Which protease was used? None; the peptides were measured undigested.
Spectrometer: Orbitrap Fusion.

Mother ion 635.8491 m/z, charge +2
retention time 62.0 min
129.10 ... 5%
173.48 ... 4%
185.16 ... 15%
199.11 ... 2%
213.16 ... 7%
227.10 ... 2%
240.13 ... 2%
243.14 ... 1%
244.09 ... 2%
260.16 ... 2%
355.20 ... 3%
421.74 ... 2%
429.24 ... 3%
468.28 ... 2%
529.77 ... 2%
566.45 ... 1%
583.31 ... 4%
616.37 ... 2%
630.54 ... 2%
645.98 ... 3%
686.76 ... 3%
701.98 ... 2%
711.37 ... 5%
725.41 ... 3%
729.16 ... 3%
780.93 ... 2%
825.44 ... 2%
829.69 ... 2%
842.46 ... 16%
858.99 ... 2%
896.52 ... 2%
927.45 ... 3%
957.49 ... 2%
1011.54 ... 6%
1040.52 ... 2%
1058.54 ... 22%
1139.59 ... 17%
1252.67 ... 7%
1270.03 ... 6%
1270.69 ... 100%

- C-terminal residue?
  Leucine or isoleucine, written L/I.

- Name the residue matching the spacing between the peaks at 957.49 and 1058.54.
  The gap amounts to 101.05; the matching residue is threonine (T) at residue mass 101.05.

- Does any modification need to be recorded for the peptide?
  The answer is no.

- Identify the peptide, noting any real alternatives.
  VITDPEKLDQI, 0.99

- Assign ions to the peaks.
  y(2) +QI: 260.16
y(5) +KLD: 616.37
y(7) +PE: 842.46
y(7)²⁺: 421.74
y(8) +D: 957.49
y(9) +T: 1058.54
y(9)²⁺: 529.77
b(2) +VI: 213.16
b(4) +TD: 429.24
b(8): 896.52
b(9) +D: 1011.54
b(10) +Q: 1139.59
y(2)-NH3: 243.14
y(7)-NH3: 825.44
y(9)-H2O: 1040.52
a(2): 185.16
precursor: 1270.69
int(PEK): 355.20
int(PEKL): 468.28
int(PEKLD): 583.31
int(PEKLDQ): 711.37

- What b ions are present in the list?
  b2, b4, b8, b9 and b10.